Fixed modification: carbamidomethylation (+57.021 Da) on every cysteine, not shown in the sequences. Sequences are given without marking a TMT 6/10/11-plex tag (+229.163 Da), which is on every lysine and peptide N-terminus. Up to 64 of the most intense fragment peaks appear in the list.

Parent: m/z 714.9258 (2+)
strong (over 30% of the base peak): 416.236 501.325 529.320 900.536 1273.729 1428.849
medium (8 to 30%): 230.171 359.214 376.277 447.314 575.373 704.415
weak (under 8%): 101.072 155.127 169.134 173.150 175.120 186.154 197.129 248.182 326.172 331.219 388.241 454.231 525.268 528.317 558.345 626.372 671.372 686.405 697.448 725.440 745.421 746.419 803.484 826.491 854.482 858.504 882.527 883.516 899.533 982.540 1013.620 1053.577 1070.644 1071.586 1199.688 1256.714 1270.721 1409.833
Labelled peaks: y1 at 376.277; y2 at 447.314; y3 at 575.373; y4 at 704.415; y5 at 803.484; y6 at 900.536; y7 at 1013.620; y8 at 1070.644; b1 at 359.214; b2 at 416.236; b3 at 529.320; b4 at 626.372; b5 at 725.440; b6 at 854.482; b7 at 982.540; b8 at 1053.577; y3-NH3 at 558.345; y4-H2O at 686.405; y6-H2O at 882.527; y6-NH3 at 883.516; a1 at 331.219; a2 at 388.241; a3 at 501.325; a5 at 697.448; a6 at 826.491; parent at 1428.849; PV-CO internal at 169.134; PV internal at 197.129; PVE internal at 326.172; PVEQ internal at 454.231; PVEQA internal at 525.268; imm(Q) at 101.072; whole tag at 230.171
Interpretation: EGIPVEQAK - 99%
Modifications: only the fixed ones
Formula: C58[13C]8H111N13[15N]2O19
Precursor error: -1.3 ppm
Protein: D-beta-hydroxybutyrate dehydrogenase (hbdH1, Q9X6U2)
Species: Cupriavidus necator
Precursor neutral mass: 1427.837 Da
Stretches of unproven order: none

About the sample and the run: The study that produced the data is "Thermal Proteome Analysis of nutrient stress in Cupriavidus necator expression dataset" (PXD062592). Sample origin: Cupriavidus necator H16. Sample details: strain: H16; material: cells. The enzyme used for digestion was trypsin. Source instrument: Q Exactive. Where isotope peaks gave a fragment's charge, it was converted to its singly charged m/z.